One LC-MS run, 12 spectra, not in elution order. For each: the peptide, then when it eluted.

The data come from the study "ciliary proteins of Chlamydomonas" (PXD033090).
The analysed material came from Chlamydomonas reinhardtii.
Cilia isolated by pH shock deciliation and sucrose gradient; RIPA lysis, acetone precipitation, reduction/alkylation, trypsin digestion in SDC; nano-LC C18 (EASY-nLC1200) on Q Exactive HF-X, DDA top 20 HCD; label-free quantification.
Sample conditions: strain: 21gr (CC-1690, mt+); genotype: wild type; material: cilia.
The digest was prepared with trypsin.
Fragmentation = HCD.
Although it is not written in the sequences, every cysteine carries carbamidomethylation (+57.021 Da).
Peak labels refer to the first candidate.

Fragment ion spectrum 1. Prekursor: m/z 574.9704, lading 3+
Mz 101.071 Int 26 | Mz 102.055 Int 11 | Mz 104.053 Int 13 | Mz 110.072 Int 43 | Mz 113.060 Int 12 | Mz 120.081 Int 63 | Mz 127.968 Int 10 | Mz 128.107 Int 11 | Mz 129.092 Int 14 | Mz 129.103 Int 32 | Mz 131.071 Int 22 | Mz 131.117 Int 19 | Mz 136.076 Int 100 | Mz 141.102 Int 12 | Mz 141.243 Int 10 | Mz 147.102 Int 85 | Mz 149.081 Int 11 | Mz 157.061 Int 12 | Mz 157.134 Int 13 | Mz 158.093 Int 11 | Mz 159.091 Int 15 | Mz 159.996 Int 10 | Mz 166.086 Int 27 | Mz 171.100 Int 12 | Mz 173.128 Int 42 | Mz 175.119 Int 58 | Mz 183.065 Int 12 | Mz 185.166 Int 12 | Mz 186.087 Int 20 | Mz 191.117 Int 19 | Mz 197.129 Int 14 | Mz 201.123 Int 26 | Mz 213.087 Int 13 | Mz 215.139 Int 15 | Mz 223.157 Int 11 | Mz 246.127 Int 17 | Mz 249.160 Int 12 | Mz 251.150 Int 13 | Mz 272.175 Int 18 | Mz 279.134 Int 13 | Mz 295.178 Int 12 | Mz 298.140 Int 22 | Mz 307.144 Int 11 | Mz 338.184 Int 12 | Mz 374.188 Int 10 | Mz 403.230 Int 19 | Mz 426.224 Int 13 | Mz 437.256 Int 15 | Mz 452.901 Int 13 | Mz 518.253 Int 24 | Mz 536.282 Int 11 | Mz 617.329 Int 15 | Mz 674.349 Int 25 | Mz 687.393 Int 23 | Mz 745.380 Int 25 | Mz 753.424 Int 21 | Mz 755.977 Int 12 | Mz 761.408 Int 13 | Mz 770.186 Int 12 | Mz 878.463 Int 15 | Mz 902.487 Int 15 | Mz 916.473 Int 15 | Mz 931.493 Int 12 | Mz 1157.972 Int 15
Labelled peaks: 101.071 is immonium Q, 110.072 is immonium H, 136.076 is immonium Y, 158.093 is y1-NH3, 173.128 is a2, 175.119 is y1, 201.123 is b2, 338.184 is b3, 403.230 is y3, 518.253 is y4, 617.329 is y5, 674.349 is y6, 687.393 is b6, 745.380 is y7
Proposed peptides:
1) SLHHVLYQAGVDLDR (99%)
Eluted at 65.6 min

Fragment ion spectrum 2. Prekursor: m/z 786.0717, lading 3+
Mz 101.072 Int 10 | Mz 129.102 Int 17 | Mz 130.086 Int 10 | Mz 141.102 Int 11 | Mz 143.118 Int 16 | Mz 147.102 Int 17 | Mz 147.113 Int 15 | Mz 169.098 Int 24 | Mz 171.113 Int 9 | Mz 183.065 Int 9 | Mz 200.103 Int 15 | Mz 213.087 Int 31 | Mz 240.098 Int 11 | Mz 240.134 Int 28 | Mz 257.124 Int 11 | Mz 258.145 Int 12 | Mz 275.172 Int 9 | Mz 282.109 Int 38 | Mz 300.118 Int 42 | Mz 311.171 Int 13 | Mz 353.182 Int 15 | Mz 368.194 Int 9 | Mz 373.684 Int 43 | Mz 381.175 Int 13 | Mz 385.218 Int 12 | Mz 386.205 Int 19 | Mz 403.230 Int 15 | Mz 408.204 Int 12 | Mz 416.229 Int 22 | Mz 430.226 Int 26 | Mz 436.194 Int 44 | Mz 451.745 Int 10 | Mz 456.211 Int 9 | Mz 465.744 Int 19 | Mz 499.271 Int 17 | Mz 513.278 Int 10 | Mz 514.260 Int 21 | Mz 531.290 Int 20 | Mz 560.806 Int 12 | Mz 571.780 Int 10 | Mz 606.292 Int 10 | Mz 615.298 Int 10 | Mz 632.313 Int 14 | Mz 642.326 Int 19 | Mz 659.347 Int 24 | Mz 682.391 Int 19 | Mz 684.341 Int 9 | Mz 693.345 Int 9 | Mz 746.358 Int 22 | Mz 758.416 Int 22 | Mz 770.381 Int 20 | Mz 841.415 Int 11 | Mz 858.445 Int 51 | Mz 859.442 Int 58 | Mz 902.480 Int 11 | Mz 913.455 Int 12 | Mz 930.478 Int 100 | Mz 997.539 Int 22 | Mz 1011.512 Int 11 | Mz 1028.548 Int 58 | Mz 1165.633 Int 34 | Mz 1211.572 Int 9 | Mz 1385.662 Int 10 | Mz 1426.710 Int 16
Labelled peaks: 101.072 is immonium Q, 129.102 is y1-H2O, 130.086 is y1-NH3, 141.102 is int AP-CO, 143.118 is int GL-CO, 147.113 is y1, 169.098 is int AP, 171.113 is int GL, 200.103 is int AQ, 213.087 is int PD, 257.124 is int QQ, 258.145 is y2-NH3, 275.172 is y2, 282.109 is int PDS-H2O, 300.118 is int PDS, 311.171 is int PVN, 373.684 is b8^2, 385.218 is y3-H2O, 386.205 is y3-NH3, 403.230 is y3, 430.226 is b9^2, 436.194 is b5, 456.211 is int PDSVG, 465.744 is b10^2, 513.278 is y4-H2O, 531.290 is y4, 571.780 is b12^2, 606.292 is b13-H2O^2, 615.298 is b13^2, 632.313 is b7, 642.326 is y5-NH3, 659.347 is y5, 684.341 is b15-H2O^2, 693.345 is b15^2, 746.358 is b8, 770.381 is y6-NH3, 858.445 is y7, 859.442 is b9, 902.480 is a10, 913.455 is b19^2, 930.478 is b10, 1011.512 is y9-NH3, 1028.548 is y9, 1211.572 is b13-H2O, 1385.662 is b15, 1426.710 is y13
Proposed peptides:
1) PGSGHPVNLAPDSVGLAQQQQQK (99%)
Eluted at 65.1 min

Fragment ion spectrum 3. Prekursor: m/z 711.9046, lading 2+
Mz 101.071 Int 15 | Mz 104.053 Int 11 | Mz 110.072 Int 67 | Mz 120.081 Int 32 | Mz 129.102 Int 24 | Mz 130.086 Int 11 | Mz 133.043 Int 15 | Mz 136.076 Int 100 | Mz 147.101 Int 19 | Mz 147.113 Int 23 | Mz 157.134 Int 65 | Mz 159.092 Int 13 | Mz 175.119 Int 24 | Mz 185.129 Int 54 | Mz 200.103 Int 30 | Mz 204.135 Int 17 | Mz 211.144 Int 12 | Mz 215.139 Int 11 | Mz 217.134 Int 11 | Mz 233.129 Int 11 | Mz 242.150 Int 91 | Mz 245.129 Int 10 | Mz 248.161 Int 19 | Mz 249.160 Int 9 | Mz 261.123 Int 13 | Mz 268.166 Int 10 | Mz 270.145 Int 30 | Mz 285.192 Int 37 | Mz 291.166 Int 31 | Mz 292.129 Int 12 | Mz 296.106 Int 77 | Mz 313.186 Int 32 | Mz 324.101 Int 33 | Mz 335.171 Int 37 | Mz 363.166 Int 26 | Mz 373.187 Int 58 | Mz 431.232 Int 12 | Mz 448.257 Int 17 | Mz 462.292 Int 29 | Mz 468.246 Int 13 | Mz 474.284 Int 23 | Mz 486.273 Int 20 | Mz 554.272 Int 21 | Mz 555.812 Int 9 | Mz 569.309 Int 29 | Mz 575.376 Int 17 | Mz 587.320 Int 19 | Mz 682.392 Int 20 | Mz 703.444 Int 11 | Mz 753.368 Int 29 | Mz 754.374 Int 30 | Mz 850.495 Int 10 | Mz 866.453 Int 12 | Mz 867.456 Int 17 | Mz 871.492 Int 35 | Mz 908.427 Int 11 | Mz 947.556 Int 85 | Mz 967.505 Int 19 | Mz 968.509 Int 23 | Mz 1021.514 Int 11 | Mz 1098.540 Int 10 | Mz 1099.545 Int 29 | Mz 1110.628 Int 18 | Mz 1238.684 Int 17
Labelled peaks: 101.071 is immonium Q, 120.081 is immonium F, 129.102 is y1-H2O, 130.086 is y1-NH3, 136.076 is immonium Y, 147.113 is y1, 157.134 is a2, 185.129 is b2, 200.103 is int AGA, 242.150 is b3, 248.161 is y2, 285.192 is a4, 292.129 is int GAY, 313.186 is b4, 363.166 is int AGAY, 373.187 is int PFQ, 462.292 is y4, 474.284 is y8^2, 486.273 is int PFQI, 555.812 is y9^2, 575.376 is y5, 587.320 is int PFQIT, 850.495 is y7, 947.556 is y8, 1110.628 is y9, 1238.684 is y11
Proposed peptides:
1) IAGAYPFQITITK (99%)
Eluted at 112.0 min

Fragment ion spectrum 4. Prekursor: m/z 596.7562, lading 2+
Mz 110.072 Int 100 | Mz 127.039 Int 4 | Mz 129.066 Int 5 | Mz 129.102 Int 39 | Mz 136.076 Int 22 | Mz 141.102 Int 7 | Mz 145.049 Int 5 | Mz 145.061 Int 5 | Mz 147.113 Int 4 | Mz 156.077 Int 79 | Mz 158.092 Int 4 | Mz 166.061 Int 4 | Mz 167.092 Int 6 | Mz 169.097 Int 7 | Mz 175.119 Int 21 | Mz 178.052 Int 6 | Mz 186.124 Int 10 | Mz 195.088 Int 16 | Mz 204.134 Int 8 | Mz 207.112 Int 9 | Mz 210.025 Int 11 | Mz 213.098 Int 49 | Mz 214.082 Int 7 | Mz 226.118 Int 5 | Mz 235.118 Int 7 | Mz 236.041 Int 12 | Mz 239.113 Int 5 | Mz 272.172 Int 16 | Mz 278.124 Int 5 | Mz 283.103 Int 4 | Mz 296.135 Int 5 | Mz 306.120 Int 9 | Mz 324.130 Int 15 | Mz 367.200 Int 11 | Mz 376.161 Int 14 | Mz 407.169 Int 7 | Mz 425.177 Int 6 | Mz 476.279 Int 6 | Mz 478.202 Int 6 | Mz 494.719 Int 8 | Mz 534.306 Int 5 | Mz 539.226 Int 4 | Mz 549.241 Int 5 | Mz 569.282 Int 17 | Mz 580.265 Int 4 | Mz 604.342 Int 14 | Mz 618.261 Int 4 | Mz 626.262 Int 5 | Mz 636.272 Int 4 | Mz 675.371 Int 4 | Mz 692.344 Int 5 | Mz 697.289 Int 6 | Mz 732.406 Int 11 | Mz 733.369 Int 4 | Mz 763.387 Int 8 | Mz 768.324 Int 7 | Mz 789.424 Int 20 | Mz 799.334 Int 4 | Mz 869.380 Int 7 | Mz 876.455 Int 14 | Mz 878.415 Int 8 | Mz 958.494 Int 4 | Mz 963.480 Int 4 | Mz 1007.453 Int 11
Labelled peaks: 110.072 is immonium H, 136.076 is immonium Y, 156.077 is y1, 195.088 is y2-H2O, 213.098 is y2, 239.113 is int HT, 296.135 is a3, 306.120 is b3-H2O, 324.130 is b3, 376.161 is y3, 407.169 is b4-H2O, 425.177 is b4, 478.202 is b5-H2O, 494.719 is y9-H2O^2, 539.226 is y4, 549.241 is b6-H2O, 626.262 is y5, 636.272 is b7-H2O, 697.289 is y6, 768.324 is y7, 799.334 is b8-H2O, 869.380 is y8
Proposed peptides:
1) EGHTAASYYGH (99%)
Eluted at 7.0 min

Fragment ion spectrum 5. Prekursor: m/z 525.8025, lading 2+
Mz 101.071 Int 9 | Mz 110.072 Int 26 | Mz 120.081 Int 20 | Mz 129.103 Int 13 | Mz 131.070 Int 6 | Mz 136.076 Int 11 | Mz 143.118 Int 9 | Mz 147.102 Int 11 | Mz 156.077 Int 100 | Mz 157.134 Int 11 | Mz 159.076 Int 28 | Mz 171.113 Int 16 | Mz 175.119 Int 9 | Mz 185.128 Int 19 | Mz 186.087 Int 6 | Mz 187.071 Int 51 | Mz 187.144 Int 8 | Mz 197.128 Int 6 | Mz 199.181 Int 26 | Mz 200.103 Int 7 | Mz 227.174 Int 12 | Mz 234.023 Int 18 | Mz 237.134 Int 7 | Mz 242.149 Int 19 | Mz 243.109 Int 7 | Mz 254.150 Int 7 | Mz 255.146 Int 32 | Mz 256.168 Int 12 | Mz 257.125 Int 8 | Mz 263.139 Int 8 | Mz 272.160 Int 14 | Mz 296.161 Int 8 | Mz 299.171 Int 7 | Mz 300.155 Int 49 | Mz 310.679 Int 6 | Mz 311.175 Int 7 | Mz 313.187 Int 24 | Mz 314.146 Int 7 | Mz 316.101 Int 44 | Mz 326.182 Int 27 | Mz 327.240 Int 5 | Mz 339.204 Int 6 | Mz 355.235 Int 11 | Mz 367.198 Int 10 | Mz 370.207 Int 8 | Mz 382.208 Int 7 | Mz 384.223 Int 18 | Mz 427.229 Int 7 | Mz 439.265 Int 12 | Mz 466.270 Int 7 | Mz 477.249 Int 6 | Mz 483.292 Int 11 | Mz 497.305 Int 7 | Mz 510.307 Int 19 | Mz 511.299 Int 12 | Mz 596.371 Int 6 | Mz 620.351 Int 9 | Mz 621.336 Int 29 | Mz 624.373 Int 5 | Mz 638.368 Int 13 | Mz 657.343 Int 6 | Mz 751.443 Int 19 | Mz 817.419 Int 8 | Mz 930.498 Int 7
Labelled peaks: 101.071 is immonium Q, 110.072 is immonium H, 143.118 is int AV-CO, 156.077 is y1, 157.134 is int AI-CO, 159.076 is a2, 171.113 is int AV, 185.128 is int AI, 187.071 is b2, 199.181 is int II-CO, 200.103 is int QA, 227.174 is int II, 237.134 is y2-H2O, 242.149 is int IQ, 255.146 is y2, 256.168 is int ALA, 272.160 is a3, 300.155 is b3, 311.175 is y6-NH3^2, 313.187 is int IQA, 326.182 is y3, 355.235 is int IIQ, 384.223 is int QALA, 439.265 is y4, 510.307 is y5, 621.336 is y6-NH3, 638.368 is y6, 751.443 is y7
Proposed peptides:
1) DAIIQALAVH (99%)
Eluted at 105.2 min

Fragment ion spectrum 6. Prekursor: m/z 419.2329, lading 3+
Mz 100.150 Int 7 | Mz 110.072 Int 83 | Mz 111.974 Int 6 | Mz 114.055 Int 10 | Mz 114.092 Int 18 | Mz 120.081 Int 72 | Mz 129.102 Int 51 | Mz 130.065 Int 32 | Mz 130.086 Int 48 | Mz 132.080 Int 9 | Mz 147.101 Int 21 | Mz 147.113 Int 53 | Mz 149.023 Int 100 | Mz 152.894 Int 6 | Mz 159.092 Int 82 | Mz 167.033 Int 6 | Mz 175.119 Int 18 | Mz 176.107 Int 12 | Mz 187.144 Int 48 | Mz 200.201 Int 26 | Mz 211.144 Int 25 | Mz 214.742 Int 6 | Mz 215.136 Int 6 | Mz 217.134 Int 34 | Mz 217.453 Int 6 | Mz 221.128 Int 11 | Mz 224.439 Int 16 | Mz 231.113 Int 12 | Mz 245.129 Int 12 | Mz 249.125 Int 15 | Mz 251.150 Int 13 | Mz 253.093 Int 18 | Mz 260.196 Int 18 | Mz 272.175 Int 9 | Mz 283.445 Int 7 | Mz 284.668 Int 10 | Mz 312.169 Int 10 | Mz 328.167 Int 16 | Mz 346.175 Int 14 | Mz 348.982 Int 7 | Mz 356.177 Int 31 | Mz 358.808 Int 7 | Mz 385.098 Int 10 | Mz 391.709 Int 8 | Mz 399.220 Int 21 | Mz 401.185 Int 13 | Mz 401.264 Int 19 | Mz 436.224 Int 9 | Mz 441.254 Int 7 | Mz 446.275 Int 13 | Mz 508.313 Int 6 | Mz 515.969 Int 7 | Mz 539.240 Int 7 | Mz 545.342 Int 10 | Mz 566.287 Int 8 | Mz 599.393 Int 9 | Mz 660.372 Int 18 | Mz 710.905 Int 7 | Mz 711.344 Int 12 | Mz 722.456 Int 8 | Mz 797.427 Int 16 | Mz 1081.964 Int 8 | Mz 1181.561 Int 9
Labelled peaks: 110.072 is immonium H, 120.081 is immonium F, 129.102 is y1-H2O, 130.086 is y1-NH3, 147.113 is y1, 159.092 is immonium W, 217.134 is a2, 221.128 is int FT-CO, 231.113 is int FT-H2O, 245.129 is b2, 249.125 is int FT, 251.150 is int LH, 253.093 is int HD, 260.196 is y2, 328.167 is b3-H2O, 346.175 is b3, 356.177 is b6^2, 399.220 is y6^2, 401.185 is int DVW, 441.254 is b4-H2O, 446.275 is y3, 545.342 is y4, 660.372 is y5, 711.344 is b6, 797.427 is y6
Proposed peptides:
1) PFTLHDVWLK (99%)
Eluted at 108.9 min

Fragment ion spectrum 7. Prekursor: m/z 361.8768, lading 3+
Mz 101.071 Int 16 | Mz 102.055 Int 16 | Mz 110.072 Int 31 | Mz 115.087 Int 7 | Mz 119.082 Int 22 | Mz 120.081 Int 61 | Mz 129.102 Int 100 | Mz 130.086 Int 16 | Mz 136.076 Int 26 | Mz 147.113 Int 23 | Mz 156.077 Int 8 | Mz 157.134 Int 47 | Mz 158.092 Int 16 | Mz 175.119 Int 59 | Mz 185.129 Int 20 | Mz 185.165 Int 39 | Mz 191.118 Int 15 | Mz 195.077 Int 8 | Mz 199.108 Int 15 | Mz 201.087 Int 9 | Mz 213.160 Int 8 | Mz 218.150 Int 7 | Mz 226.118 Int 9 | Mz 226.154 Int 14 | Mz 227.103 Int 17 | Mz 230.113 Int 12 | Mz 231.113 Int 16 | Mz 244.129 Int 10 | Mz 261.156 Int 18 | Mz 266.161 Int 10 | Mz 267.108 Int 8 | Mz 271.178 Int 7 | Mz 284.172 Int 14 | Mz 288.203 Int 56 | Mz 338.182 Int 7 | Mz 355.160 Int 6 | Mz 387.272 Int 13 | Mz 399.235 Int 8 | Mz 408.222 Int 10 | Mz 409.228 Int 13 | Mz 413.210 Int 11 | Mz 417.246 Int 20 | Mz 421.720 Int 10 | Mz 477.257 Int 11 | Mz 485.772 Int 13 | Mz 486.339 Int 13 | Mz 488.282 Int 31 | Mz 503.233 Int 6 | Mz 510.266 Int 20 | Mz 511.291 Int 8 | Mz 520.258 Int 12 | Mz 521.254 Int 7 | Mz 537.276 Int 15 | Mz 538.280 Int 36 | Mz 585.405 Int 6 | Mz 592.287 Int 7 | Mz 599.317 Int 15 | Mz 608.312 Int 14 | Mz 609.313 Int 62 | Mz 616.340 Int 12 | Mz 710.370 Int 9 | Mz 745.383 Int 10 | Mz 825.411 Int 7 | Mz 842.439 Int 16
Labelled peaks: 101.071 is immonium Q, 102.055 is immonium E, 158.092 is y1-NH3, 175.119 is y1, 271.178 is y2-NH3, 288.203 is y2, 355.160 is int PEQ, 399.235 is y3-H2O, 413.210 is y7-NH3^2, 417.246 is y3, 421.720 is y7^2, 477.257 is y8-NH3^2, 485.772 is y8^2, 488.282 is y4, 599.317 is y5-NH3, 616.340 is y5, 745.383 is y6, 825.411 is y7-NH3, 842.439 is y7
Proposed peptides:
1) IKPEQAELR (99%)
Eluted at 9.9 min

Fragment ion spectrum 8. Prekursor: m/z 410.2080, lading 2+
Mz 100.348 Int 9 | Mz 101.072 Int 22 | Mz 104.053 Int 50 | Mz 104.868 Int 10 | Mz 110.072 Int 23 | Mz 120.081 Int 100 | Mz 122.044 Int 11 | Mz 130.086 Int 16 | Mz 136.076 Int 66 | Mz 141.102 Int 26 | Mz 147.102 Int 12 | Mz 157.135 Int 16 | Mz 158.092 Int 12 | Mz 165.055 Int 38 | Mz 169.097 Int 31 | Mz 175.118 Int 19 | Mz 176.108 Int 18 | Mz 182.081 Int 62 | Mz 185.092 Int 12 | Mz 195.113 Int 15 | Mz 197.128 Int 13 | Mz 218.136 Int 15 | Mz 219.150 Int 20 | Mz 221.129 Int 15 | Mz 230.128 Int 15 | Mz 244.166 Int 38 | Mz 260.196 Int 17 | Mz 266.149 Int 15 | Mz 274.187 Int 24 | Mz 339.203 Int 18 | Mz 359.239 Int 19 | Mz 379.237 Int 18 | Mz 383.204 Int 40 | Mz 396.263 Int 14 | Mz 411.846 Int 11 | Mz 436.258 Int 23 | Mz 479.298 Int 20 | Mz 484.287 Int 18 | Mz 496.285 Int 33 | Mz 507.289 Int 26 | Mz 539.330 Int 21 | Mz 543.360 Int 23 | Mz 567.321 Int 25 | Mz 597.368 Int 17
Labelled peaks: 101.072 is immonium Q, 104.053 is immonium M, 136.076 is immonium Y, 141.102 is a2, 169.097 is b2, 182.081 is y1, 266.149 is b3, 339.203 is int PLQ, 379.237 is b4, 436.258 is int PPLQ, 479.298 is a5, 507.289 is b5
Proposed peptides:
1) APPLQMY (95%)
Eluted at 72.3 min

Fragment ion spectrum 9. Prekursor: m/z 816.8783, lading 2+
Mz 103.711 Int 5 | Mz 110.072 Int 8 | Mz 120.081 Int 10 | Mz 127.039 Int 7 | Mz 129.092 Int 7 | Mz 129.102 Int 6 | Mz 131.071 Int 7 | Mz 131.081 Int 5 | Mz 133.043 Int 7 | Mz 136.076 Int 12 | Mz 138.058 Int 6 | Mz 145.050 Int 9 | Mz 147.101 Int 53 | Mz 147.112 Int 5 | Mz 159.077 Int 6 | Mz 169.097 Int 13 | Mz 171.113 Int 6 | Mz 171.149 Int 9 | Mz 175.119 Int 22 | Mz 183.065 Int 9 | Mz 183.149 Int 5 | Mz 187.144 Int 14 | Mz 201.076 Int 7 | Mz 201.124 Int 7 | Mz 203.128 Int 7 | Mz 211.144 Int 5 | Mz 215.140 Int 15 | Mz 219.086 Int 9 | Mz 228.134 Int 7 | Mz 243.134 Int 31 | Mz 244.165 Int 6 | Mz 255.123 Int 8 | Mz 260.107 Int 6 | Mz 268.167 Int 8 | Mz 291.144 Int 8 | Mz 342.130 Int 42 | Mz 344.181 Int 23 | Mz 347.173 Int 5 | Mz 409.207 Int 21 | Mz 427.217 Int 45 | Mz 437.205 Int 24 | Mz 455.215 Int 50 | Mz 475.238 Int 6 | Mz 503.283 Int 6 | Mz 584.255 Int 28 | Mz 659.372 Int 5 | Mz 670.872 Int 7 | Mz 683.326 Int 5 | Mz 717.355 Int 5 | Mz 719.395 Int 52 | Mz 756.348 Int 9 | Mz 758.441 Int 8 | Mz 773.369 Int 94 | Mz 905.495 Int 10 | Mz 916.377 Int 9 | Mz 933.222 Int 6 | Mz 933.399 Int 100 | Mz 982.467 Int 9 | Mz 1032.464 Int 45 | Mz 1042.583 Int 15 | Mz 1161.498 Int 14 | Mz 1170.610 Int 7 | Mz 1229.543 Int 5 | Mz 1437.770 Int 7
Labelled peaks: 133.043 is immonium C(cam), 175.119 is y1, 187.144 is int TL-CO, 215.140 is int TL, 243.134 is int LE, 260.107 is int VC, 342.130 is b3-NH3, 344.181 is int ETL, 455.215 is b4-NH3, 475.238 is y3, 584.255 is b5-NH3, 683.326 is b6-NH3, 756.348 is y6-NH3, 773.369 is y6, 916.377 is y7-NH3, 933.399 is y7, 1032.464 is y8, 1161.498 is y9
Proposed peptides:
1) QETLEVCPSNNWR (99%)
Eluted at 104.7 min

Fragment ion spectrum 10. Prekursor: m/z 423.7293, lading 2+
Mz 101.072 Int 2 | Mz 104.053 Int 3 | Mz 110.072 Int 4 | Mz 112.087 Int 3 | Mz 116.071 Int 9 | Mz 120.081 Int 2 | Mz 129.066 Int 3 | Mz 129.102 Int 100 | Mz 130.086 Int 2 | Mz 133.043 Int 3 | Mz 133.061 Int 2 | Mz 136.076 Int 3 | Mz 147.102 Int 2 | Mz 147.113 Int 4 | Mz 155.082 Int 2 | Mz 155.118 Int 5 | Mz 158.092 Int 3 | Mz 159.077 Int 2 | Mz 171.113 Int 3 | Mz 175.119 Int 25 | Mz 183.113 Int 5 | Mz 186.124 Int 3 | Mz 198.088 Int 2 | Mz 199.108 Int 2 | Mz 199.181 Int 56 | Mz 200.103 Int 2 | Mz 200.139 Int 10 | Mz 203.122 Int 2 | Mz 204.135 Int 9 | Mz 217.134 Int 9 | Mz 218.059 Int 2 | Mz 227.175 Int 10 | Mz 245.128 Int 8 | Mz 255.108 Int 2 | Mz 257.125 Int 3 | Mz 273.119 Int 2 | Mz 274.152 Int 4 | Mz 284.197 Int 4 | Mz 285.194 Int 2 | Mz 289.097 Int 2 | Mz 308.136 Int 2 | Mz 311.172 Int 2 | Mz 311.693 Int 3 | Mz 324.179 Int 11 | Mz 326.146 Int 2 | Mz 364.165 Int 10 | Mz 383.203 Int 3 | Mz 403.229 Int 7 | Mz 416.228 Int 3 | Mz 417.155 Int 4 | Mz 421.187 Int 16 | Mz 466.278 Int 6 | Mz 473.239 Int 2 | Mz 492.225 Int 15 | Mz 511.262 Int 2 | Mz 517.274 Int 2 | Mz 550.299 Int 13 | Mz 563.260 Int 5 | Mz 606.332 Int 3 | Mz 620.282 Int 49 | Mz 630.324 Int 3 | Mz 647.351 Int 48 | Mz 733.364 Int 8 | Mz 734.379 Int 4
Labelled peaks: 129.102 is y1-H2O, 130.086 is y1-NH3, 133.043 is immonium C(cam), 147.113 is y1, 186.124 is y2-H2O, 199.181 is a2, 200.103 is int GAA, 204.135 is y2, 227.175 is b2, 257.125 is int GAAG, 284.197 is b3, 289.097 is int AGC, 364.165 is y3, 421.187 is y4, 492.225 is y5, 563.260 is y6, 620.282 is y7, 733.364 is y8
Proposed peptides:
1) LLGAAGCGK (99%)
Eluted at 9.4 min

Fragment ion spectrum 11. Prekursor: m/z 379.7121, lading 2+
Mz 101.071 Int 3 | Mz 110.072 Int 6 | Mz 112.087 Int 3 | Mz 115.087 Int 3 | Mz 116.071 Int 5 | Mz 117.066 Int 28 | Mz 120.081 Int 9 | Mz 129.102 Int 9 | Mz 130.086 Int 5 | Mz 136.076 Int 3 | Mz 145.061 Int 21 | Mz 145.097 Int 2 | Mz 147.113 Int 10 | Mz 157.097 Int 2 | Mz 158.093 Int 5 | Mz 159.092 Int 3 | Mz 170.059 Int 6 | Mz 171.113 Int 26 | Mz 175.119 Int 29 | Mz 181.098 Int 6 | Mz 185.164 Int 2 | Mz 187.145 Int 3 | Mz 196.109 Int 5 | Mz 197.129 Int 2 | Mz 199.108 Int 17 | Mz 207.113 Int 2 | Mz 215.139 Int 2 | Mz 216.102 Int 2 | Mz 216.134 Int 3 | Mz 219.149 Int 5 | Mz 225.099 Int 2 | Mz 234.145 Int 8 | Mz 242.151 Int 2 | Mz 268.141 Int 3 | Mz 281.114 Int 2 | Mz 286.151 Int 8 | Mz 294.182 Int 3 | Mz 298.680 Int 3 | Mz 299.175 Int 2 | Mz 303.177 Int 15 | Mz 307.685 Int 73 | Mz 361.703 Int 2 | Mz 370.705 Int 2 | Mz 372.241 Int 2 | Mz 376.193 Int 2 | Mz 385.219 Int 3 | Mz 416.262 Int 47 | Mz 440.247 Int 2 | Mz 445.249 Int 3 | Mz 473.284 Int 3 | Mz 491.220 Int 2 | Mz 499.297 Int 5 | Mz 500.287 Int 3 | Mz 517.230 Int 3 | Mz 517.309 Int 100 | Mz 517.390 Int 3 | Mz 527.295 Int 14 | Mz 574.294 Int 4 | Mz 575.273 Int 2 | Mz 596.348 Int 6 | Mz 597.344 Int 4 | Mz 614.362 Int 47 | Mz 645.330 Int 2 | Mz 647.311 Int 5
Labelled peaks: 101.071 is immonium Q, 112.087 is immonium R-NH3, 117.066 is a2, 145.061 is b2, 158.093 is y1-NH3, 171.113 is int PT-CO, 175.119 is y1, 181.098 is int PT-H2O, 187.145 is int TL-CO, 197.129 is int TL-H2O, 199.108 is int PT, 215.139 is int TL, 242.151 is int LQ, 286.151 is y2-NH3, 298.680 is y5-H2O^2, 299.175 is y5-NH3^2, 303.177 is y2, 307.685 is y5^2, 370.705 is prec-H2O^2, 416.262 is y3, 440.247 is int PTLQ, 499.297 is y4-H2O, 500.287 is y4-NH3, 517.309 is y4, 596.348 is y5-H2O, 614.362 is y5
Proposed peptides:
1) GSPTLQR (99%)
Eluted at 6.2 min

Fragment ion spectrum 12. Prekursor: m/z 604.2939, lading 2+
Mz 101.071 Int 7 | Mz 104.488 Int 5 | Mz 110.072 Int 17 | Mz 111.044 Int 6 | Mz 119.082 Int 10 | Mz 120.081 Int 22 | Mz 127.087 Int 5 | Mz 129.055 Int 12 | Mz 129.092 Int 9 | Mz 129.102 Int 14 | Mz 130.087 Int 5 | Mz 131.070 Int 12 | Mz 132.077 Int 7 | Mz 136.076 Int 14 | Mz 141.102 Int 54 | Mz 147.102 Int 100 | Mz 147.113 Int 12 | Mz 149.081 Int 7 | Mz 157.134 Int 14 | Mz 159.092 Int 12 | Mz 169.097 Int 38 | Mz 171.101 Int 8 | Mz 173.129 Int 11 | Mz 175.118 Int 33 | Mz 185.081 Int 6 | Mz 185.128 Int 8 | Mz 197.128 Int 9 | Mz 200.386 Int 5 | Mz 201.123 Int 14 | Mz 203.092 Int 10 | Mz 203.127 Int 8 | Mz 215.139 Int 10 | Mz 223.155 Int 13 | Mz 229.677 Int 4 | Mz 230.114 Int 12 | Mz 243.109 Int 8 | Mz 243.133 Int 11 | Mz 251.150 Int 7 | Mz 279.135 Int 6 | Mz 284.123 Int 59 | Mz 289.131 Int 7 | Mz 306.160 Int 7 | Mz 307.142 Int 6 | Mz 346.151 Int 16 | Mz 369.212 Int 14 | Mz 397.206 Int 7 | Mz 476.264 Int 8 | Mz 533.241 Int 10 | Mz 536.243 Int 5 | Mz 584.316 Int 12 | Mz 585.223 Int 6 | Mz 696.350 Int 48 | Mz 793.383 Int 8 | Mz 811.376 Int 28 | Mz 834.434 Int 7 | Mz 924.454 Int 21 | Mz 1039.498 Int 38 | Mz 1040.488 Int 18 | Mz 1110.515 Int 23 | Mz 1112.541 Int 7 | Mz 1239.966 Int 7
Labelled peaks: 136.076 is immonium Y, 141.102 is a2, 169.097 is b2, 175.118 is y1, 284.123 is b3, 289.131 is y2-NH3, 306.160 is y2, 369.212 is a4, 397.206 is b4, 476.264 is y4, 696.350 is y6, 811.376 is y7, 924.454 is y8, 1039.498 is y9, 1110.515 is y10
Proposed peptides:
1) PADLDGYAVMR (99%)
Eluted at 71.2 min